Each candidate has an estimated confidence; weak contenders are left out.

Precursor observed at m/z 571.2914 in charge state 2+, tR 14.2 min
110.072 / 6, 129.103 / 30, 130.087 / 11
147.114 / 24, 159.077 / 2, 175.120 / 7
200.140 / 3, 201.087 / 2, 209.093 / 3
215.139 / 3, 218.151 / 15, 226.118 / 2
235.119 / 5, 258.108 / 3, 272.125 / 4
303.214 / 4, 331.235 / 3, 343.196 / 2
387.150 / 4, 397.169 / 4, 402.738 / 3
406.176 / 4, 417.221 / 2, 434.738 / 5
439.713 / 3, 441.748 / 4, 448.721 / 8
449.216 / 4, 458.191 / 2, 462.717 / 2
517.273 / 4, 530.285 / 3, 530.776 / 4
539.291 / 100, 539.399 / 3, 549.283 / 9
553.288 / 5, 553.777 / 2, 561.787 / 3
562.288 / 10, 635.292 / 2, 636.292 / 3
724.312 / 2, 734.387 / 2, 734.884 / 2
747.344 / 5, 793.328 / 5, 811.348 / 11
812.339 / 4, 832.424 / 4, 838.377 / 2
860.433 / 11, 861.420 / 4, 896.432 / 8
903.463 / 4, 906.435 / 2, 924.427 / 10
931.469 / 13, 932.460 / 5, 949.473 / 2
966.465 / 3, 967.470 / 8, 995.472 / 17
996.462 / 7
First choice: TGDRFM(ox)SLAK
How sure: very strong, 99%
Mods: oxidation on M6
Precursor mass error: +7.4 ppm
Bond coverage: 6 of 9
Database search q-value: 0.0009
Precursor neutral mass: 1140.568 Da
Order not fixed by the main ion series: T1-G2, R4-M6
Matched peaks: 129.103 (y1-H2O) | 130.087 (y1-NH3) | 147.114 (y1) | 159.077 (b2) | 200.140 (y2-H2O) | 218.151 (y2) | 331.235 (y3) | 397.169 (b7-H2O++) | 406.176 (b7++) | 434.738 (y7++) | 462.717 (b8++) | 539.291 (precursor-CH4SO++) | 562.288 (precursor-H2O++) | 724.312 (b6) | 747.344 (b7-CH4SO) | 793.328 (b7-H2O) | 811.348 (b7) | 860.433 (b8-CH4SO) | 896.432 (a8) | 924.427 (b8) | 931.469 (b9-CH4SO) | 966.465 (y8-NH3) | 967.470 (a9) | 995.472 (b9)

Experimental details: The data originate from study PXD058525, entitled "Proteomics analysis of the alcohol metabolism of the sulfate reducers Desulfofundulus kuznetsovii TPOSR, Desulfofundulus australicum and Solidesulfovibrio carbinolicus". Sample conditions: material: cells; genotype: wild type; treatment: electron donor: methanol; dose: 20 mM; medium: sulfate basal medium with cobalt and vitamin B12; time: mid-exponential phase. Digestion protease: trypsin. Note that the data were acquired on Orbitrap Exploris 480 with HCD fragmentation.